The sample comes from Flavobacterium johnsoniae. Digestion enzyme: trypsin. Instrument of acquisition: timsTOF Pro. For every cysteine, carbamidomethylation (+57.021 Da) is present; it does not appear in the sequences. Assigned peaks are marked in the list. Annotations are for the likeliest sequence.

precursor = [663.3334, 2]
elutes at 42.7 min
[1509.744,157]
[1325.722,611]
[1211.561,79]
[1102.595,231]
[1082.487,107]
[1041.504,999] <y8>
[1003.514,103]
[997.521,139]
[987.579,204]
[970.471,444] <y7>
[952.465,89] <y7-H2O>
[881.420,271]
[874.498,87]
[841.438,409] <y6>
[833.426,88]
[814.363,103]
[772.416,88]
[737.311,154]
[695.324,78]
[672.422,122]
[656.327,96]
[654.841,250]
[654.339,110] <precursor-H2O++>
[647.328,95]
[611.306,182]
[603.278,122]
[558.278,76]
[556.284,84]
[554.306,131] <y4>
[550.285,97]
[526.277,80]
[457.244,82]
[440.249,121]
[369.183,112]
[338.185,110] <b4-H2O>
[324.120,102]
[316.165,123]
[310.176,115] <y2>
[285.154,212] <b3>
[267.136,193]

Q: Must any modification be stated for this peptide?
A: None.

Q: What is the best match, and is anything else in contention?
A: NGIAETWLMYK - secure

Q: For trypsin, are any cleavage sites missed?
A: No missed sites.

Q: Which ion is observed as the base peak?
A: The ion observed at m/z 1041.504 is y8. It represents the last 8 residues (AETWLMYK), charge 1+.

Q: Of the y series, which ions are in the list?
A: y2, y4, y6, y7 and y8.

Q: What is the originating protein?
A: Lipoprotein (SAMN05444388_106111, A0A1M5PYZ7), residues 148 to 158.